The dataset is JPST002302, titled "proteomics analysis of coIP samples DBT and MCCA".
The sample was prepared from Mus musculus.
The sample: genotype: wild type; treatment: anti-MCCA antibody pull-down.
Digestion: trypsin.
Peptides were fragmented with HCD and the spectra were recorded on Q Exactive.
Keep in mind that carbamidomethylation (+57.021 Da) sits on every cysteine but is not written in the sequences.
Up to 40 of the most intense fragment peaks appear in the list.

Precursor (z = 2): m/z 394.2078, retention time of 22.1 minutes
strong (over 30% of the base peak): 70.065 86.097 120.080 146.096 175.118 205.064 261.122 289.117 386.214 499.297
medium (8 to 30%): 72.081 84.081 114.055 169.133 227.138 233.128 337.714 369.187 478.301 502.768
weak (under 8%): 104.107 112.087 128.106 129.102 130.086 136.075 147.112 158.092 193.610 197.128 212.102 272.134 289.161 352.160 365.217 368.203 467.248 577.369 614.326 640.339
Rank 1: [Delta:H(2)C(2)]-DFLPGGR [90%]
PTMs: an acetaldehyde adduct on the N-terminus
Monoisotopic mass: 786.4024 Da
Matched intensity: 73%
Protein match: E3 SUMO-protein ligase PIAS2 (Pias2, Q8C5D8)
Species: Mus musculus
Fragment assignments:
- imm. P, 70.065
- imm. L/I, 86.097
- imm. R-NH3, 112.087
- a1, 114.055
- imm. F, 120.080
- y1-NH3, 158.092
- y1, 175.118
- y4++, 193.610
- PGG internal, 212.102
- a2, 261.122
- y3-NH3, 272.134
- b2, 289.117
- y3, 289.161
- y4-H2O, 368.203
- y4-NH3, 369.187
- y4, 386.214
- y5, 499.297